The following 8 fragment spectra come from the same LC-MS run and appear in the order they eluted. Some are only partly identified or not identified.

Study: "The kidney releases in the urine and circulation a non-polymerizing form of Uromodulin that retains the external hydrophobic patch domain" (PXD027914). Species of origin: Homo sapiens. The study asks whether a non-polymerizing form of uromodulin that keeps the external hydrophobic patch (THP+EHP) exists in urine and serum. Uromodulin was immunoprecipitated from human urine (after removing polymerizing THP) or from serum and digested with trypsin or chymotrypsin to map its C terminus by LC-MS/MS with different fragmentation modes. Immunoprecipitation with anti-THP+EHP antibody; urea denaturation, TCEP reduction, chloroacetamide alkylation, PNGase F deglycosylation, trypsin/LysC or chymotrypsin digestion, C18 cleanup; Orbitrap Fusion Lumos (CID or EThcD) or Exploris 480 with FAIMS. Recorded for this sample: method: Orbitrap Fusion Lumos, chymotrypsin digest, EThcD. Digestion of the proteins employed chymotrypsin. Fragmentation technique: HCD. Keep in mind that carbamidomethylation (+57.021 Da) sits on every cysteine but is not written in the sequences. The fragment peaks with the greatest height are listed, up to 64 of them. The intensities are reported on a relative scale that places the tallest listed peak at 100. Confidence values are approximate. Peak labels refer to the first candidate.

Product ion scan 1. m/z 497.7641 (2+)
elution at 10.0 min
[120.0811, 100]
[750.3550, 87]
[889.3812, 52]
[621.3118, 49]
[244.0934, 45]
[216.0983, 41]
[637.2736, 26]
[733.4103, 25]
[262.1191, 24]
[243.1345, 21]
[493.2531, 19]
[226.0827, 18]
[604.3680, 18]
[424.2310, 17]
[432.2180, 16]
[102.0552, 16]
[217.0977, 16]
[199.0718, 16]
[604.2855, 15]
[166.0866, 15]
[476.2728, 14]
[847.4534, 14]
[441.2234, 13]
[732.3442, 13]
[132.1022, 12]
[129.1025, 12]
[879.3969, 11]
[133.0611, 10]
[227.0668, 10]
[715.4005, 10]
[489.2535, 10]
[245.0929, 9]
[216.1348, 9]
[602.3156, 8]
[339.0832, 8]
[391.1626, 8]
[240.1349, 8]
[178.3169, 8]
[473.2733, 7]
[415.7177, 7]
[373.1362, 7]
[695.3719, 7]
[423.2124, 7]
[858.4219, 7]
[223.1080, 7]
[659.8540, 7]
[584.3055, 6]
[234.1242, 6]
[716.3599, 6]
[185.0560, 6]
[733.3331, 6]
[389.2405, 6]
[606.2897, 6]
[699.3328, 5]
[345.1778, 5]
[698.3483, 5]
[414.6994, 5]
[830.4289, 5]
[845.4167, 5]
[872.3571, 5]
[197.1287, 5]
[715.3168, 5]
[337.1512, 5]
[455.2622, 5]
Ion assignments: imm E at 102.06, imm F at 120.08, y1 at 132.10, a2 at 234.12, y2-H2O at 243.13, b2-NH3 at 245.09, b2 at 262.12, int. EKS at 345.18, y3 at 389.24, b3 at 391.16, y7-NH3²⁺ at 415.72, b7-H2O²⁺ at 423.21, y7²⁺ at 424.23, b7²⁺ at 432.22, int. EKSK at 473.27, y4 at 476.27, prec-NH3²⁺ at 489.25, y5 at 604.37, b5 at 606.29, y6-H2O at 715.40, y6 at 733.41, y7-NH3 at 830.43, b7-H2O at 845.42, y7 at 847.45
Peptide candidates:
1) FNEKSKEL (secure, 99%)
Another precursor seems to contribute: NEEQRNGF/2 at m/z 497.22, with y1 at 166.09, y2 at 223.11, b2 at 244.09, y3 at 337.15, b3 at 373.14, y4 at 493.25, y5 at 621.31, y6 at 750.36, y7 at 879.40

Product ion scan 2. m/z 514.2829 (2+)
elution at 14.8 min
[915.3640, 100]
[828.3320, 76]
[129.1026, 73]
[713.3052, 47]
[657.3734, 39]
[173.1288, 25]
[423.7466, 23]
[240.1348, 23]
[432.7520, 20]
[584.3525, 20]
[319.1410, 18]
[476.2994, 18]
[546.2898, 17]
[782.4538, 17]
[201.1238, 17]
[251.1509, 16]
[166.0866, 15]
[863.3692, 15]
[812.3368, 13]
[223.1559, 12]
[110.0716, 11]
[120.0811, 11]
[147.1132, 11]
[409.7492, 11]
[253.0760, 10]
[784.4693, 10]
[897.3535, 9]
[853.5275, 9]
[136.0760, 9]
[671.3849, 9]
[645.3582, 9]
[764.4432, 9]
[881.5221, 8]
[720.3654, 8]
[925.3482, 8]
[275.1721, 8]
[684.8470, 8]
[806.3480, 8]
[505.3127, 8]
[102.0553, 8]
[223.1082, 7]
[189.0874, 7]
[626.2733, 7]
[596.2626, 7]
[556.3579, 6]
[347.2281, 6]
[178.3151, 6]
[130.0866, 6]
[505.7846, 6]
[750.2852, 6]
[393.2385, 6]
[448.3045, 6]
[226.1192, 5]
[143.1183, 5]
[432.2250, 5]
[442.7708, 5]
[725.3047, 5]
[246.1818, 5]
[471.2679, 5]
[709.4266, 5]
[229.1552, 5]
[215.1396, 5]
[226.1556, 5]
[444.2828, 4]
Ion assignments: imm E at 102.06, imm H at 110.07, imm Y at 136.08, y2 at 319.14, y6²⁺ at 393.24, b7²⁺ at 423.75, y3 at 432.23, y5 at 657.37, b6 at 709.43
Peptide candidates:
1) [+42.0106]-AEKPKLHY (probable, 90%)
Another precursor seems to contribute: LSDSRCSGF/2 at m/z 514.73, with y1 at 166.09, b2 at 201.12, y2 at 223.11, y5 at 626.27, y6 at 713.31, b7 at 806.35, y7 at 828.33, b8 at 863.37, y8 at 915.36

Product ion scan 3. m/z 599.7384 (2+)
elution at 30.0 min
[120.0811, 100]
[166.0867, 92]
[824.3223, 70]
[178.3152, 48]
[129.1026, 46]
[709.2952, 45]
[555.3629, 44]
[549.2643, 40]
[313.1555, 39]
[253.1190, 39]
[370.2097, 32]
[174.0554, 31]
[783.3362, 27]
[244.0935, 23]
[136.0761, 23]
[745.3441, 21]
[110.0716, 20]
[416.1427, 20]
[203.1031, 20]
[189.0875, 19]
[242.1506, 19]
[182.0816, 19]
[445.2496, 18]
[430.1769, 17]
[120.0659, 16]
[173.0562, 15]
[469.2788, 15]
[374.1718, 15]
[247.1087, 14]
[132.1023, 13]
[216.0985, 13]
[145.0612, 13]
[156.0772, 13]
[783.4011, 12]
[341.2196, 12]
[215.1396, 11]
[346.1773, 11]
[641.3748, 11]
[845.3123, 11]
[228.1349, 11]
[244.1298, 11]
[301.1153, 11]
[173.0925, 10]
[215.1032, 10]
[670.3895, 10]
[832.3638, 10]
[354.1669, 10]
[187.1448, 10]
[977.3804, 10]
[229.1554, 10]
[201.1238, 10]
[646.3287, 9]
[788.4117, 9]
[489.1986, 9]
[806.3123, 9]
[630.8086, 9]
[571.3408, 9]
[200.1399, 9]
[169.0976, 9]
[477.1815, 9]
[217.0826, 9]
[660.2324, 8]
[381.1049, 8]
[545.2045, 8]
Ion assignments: imm F at 120.08, a2 at 145.06, y1 at 166.09, b2 at 173.06, y2 at 253.12, b3 at 301.12, y3 at 354.17, b4 at 416.14, int. PM[+15.9949]GQ at 430.18, b6 at 660.23, y7 at 783.34, b8 at 845.31
Peptide candidates:
1) GDQDPM[+15.9949]GQTSF (secure, 99%)

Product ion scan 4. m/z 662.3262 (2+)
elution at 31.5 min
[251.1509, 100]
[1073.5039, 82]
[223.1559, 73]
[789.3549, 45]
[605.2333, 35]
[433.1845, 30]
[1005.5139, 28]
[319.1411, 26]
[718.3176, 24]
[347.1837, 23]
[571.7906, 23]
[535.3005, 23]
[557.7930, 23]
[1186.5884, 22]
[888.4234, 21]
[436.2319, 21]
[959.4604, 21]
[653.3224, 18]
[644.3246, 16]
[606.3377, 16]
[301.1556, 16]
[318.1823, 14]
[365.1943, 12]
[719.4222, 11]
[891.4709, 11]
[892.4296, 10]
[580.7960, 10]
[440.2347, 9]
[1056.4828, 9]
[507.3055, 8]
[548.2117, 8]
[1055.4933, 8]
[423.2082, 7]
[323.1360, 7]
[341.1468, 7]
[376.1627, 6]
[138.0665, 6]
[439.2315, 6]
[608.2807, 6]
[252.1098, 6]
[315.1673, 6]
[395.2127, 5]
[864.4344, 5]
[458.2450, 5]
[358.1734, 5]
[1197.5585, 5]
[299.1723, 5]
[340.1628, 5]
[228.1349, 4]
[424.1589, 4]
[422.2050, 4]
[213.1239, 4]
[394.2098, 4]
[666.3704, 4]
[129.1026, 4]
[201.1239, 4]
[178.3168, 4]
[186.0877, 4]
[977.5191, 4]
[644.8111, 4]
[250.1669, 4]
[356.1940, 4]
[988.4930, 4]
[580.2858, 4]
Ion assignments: int. NA at 186.09, a2 at 223.16, int. LN at 228.13, b2 at 251.15, int. GGH at 252.11, int. LNA at 299.17, y2 at 319.14, b3-H2O at 347.18, int. NAVA at 356.19, b3 at 365.19, y3 at 376.16, y4 at 433.18, b4 at 436.23, a5 at 507.31, b5 at 535.30, y5 at 548.21, b12²⁺ at 571.79, y6 at 605.23, b6 at 606.34, prec-H2O²⁺ at 653.32, y7 at 718.32, b7 at 719.42, y8 at 789.35, y9 at 888.42, b9 at 891.47, y10 at 959.46, a11 at 977.52, b11-NH3 at 988.49, b11 at 1005.51, y11-H2O at 1055.49, y11-NH3 at 1056.48, y11 at 1073.50, y12 at 1186.59
Peptide candidates:
1) HLNAVALGDGGHY (secure, 99%)

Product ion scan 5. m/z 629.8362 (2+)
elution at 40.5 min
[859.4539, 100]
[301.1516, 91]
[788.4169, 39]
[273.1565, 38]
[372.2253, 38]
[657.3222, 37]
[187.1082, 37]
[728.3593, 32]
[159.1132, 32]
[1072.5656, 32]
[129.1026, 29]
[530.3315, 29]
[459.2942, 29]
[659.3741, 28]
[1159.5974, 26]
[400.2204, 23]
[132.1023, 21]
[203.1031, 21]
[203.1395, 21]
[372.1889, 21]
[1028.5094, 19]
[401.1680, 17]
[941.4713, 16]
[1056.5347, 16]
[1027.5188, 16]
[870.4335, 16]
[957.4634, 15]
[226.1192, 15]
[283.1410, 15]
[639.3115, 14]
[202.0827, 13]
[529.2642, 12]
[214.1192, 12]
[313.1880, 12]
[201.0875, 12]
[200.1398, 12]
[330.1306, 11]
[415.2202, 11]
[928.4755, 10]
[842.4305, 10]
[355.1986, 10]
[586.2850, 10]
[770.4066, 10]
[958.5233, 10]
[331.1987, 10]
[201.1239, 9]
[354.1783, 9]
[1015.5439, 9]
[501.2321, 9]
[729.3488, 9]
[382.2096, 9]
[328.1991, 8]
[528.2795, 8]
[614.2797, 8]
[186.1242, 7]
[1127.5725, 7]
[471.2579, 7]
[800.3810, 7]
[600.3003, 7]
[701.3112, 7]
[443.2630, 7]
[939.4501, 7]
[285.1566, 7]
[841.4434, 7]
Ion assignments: y1 at 132.10, a2 at 159.11, b2 at 187.11, int. AK at 200.14, int. AE at 201.09, int. SGG at 202.08, y2 at 203.14, int. GGV at 214.12, b3-H2O at 226.12, a4 at 273.16, b4-H2O at 283.14, int. GGVA at 285.16, b4 at 301.15, y3-H2O at 313.19, int. AKQ at 328.20, int. AEE at 330.13, y3 at 331.20, a5 at 372.23, b5-H2O at 382.21, b5 at 400.22, int. AEEA at 401.17, a6 at 443.26, y4 at 459.29, b6 at 471.26, y5 at 530.33, b7 at 600.30, y6 at 659.37, b8 at 729.35, y7-H2O at 770.41, y7 at 788.42, b9 at 800.38, y8-H2O at 841.44, y8-NH3 at 842.43, y8 at 859.45, b10 at 928.48, y9 at 958.52, y10 at 1015.54, b11 at 1056.53, y11 at 1072.57, b12 at 1127.57, y12 at 1159.60
Peptide candidates:
1) VSGGVAEEAKQAL (secure, 99%)

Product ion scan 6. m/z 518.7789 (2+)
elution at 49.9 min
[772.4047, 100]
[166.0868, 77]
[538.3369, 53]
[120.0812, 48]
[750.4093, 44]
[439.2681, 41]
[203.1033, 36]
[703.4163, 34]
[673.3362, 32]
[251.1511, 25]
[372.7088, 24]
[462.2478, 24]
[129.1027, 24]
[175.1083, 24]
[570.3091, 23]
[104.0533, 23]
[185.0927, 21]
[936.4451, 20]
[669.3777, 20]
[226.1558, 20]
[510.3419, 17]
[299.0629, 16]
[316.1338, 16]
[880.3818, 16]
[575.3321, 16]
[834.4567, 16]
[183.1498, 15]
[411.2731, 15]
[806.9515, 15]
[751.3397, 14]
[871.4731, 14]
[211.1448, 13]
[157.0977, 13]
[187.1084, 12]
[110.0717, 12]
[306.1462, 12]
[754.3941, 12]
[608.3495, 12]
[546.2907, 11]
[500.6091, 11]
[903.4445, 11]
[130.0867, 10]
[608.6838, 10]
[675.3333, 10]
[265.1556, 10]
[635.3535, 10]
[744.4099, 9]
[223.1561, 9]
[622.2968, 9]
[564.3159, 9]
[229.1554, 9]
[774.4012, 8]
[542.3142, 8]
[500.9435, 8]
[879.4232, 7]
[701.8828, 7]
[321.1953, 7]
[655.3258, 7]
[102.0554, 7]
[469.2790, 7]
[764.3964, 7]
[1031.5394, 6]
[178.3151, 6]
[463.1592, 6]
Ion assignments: imm M at 104.05, imm F at 120.08, y1 at 166.09, a2 at 175.11, b2-H2O at 185.09, b2 at 203.10, int. PK at 226.16, y2 at 265.16, a3 at 306.15, b3-H2O at 316.13, int. PKNV at 439.27, int. PKNVV at 538.34, b6-H2O at 655.33, b6 at 673.34, y6 at 703.42, a7 at 744.41, b7-H2O at 754.39, b7 at 772.40, y7 at 834.46, b8 at 871.47
Peptide candidates:
1) TTMPKNVVF (secure, 99%)
Another precursor seems to contribute: NSEAHLLPILPKDKKEVEIREE/5 at m/z 518.29, with y4 at 546.29, y5 at 675.33, y6 at 774.40, y7 at 903.44, y8 at 1031.54

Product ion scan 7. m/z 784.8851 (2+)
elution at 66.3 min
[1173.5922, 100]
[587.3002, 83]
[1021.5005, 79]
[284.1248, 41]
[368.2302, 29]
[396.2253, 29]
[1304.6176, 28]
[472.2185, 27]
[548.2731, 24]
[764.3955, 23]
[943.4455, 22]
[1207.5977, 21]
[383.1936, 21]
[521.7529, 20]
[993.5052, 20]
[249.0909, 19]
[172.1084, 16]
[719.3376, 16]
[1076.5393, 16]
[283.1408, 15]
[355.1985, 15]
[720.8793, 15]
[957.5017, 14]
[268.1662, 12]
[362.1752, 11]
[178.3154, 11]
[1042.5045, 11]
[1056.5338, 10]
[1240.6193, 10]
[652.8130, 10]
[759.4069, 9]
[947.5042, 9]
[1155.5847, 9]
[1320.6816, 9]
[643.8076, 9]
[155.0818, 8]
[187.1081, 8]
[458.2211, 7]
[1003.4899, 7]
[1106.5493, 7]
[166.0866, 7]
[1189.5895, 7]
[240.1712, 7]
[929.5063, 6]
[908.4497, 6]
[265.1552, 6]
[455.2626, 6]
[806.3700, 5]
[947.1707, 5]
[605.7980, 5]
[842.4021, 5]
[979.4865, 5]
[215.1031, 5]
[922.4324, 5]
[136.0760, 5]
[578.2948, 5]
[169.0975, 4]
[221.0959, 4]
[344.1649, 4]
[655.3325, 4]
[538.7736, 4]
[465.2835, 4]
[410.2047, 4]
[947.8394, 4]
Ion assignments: y1 at 166.09, a2 at 221.10, b2 at 249.09, y2 at 265.16, int. VPA at 268.17, int. PAD at 284.12, b3-H2O at 344.16, int. SVPA at 355.20, b3 at 362.18, int. VPAD at 383.19, y5 at 548.27, b12-H2O²⁺ at 643.81, b12²⁺ at 652.81, b8 at 922.43, b9-CH4SO at 957.50, a9 at 993.51, b9-H2O at 1003.49, b9 at 1021.50, y10 at 1106.55, b11 at 1189.59, y11 at 1207.60, b12-CH4SO at 1240.62, b12 at 1304.62, y12 at 1320.68
Peptide candidates:
1) M[+15.9949]TITSERSVPADVF (secure, 99%)
Another precursor seems to contribute: GAPGLPPAGSPPDSHVL/2 at m/z 784.91, with b4 at 283.14, y3 at 368.23, b5 at 396.23, y4 at 455.26, y7 at 764.40, y9 at 908.45, y10 at 979.49, y11 at 1076.54, y12 at 1173.59

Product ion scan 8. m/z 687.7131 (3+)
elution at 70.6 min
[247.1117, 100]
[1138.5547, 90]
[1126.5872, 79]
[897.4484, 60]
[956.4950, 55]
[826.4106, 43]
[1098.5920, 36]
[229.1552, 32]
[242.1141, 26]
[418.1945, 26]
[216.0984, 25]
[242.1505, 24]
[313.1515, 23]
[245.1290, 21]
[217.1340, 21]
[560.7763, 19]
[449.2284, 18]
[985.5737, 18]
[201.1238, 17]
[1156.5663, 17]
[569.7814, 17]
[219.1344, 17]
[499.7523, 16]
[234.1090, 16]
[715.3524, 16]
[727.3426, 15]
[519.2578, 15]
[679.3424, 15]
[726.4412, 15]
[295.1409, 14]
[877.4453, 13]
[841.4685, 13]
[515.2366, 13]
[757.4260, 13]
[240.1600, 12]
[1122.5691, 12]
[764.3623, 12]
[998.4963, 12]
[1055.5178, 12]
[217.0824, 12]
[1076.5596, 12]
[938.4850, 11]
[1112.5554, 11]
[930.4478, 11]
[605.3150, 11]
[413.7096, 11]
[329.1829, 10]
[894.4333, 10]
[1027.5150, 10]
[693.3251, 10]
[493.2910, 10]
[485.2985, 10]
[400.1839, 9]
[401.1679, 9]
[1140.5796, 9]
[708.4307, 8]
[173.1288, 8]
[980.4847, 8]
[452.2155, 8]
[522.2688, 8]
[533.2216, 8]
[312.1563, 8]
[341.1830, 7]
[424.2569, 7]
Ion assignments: y2 at 229.16, y9²⁺ at 493.29, b20-H2O²⁺ at 956.50, y9 at 985.57, b12 at 1076.56, b13-NH3 at 1156.57
Peptide candidates:
1) GKGTTVTVSSASPTSPKVFPL (uncertain, 60%)
2) another sequence or form (uncertain, 40%)